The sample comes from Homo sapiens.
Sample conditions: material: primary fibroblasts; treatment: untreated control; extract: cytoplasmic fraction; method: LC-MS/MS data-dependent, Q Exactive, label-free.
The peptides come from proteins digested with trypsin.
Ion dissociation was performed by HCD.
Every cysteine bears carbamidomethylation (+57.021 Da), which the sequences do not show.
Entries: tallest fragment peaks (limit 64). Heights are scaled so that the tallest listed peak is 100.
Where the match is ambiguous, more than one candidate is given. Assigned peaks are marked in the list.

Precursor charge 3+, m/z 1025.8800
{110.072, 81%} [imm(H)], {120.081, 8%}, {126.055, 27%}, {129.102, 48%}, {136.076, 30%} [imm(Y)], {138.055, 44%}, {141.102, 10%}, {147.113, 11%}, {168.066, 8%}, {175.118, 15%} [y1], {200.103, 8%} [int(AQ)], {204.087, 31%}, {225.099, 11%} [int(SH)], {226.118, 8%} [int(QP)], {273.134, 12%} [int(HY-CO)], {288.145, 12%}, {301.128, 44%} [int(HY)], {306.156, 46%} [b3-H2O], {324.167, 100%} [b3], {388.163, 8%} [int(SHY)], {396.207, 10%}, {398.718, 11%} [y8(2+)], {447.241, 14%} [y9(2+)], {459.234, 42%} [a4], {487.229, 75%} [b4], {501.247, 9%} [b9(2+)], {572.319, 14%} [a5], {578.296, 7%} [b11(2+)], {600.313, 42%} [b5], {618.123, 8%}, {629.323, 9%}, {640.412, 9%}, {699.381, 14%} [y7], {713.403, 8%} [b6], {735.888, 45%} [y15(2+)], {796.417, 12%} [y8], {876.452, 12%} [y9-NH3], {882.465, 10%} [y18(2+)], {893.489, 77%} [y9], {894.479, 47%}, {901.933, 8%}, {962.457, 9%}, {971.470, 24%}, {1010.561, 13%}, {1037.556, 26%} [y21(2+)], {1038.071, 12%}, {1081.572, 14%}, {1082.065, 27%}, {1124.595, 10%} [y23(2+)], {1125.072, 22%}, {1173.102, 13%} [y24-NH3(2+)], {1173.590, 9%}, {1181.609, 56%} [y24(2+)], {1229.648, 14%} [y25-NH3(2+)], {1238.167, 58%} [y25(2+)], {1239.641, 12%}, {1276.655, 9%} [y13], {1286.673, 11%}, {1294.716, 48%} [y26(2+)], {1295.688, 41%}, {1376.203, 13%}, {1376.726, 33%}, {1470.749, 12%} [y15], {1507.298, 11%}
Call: VSHYIINSSGPRPPVPPSPAQPPPGVSPSR with an M+1 precursor [0.90]
Modified residues: none | Calculated mass: 3073.6098 Da | Bonds covered: 14 of 29 | Source protein: Adapter molecule crk (CRK, P46108) | Position in protein: 57-86 | Precursor neutral mass: 3074.618 Da (M+1 peak) | Order not shown by the fragments: V1-H3, G10-P11, P13-V15, S18-Q21, P24-S29